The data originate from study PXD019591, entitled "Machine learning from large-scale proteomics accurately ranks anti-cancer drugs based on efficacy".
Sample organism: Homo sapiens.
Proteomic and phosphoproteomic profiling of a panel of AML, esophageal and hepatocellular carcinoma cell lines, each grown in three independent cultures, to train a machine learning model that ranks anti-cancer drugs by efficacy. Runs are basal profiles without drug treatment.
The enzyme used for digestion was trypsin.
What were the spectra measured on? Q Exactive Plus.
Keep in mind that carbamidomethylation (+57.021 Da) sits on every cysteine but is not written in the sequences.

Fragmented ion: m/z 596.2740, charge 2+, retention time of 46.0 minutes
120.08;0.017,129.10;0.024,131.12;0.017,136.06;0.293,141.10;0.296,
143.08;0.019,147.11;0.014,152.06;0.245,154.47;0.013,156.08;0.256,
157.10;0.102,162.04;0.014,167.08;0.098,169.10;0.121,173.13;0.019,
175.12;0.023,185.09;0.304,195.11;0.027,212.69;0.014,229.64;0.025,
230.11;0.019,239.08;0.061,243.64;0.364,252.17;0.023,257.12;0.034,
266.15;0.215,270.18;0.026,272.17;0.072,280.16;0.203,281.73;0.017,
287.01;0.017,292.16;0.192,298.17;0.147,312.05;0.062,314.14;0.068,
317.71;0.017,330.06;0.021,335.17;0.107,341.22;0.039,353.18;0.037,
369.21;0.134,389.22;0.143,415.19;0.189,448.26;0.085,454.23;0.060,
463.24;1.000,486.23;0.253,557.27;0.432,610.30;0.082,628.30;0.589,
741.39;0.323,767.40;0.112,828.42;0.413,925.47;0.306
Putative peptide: S[+79.9663]VPSIAAATGTH
Confidence in the match: almost certain
Chemical formula: C47H79N14O20P
Calculated mass: 1190.5333 Da
Share of listed intensity explained: 70%
Species: Homo sapiens
Measured neutral mass: 1190.533 Da
Identified fragments: 143.08 (internal-AA), 156.08 (y1), 157.10 (internal-PS-CO), 167.08 (internal-PS-H2O), 169.10 (b2-H3PO4), 185.09 (internal-PS), 230.11 (internal-ATG), 239.08 (a2), 257.12 (y2), 266.15 (b3-H3PO4), 280.16 (internal-PSI-H2O), 298.17 (internal-PSI), 314.14 (y3), 353.18 (b4-H3PO4), 369.21 (internal-PSIA), 415.19 (y4), 454.23 (y10-H2O^2), 463.24 (y10^2), 486.23 (y5), 557.27 (y6), 610.30 (y7-H2O), 628.30 (y7), 741.39 (y8), 828.42 (y9), 925.47 (y10)